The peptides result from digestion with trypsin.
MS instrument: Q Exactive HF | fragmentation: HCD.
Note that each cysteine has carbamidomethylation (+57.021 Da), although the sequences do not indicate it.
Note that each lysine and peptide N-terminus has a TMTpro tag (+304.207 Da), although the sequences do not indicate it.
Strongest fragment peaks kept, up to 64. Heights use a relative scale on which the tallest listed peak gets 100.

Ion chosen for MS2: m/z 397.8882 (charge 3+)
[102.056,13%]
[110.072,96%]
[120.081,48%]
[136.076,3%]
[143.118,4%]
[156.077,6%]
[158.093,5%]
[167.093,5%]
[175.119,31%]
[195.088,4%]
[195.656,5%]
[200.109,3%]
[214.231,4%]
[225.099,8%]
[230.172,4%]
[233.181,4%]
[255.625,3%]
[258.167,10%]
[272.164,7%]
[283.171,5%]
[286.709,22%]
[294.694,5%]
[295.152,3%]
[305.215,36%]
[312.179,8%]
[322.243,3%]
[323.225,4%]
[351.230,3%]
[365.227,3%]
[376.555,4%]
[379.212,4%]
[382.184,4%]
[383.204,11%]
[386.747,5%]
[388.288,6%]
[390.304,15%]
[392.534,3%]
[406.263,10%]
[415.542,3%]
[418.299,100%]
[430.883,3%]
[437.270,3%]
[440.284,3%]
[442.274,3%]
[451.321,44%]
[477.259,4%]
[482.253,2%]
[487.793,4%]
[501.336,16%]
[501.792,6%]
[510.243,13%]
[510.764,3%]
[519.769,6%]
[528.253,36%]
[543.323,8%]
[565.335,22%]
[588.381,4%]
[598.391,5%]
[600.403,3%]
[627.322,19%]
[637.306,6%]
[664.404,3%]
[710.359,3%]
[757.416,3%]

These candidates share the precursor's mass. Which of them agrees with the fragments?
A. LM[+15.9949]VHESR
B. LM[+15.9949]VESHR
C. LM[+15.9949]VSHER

Result: B, LM[+15.9949]VESHR.

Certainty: confident
Assignments: y1 +R at 175.119; y2 +H at 312.179; y3²⁺ +S at 200.109; y4 +E at 528.253; y5 +V at 627.322; b1 +L at 418.299; b2 +M[+15.9949] at 565.335; b3 +V at 664.404; y1-NH3 at 158.093; y2-NH3 at 295.152; y3-NH3 at 382.184; y4-H2O at 510.243; y4-H2O²⁺ at 255.625; y6-CH4SO at 710.359; b2-CH4SO at 501.336; b3-CH4SO at 600.403; a1 at 390.304; precursor-CH4SO³⁺ at 376.555; internal SH at 225.099; imm E at 102.056; imm H at 110.072; tag ion at 305.215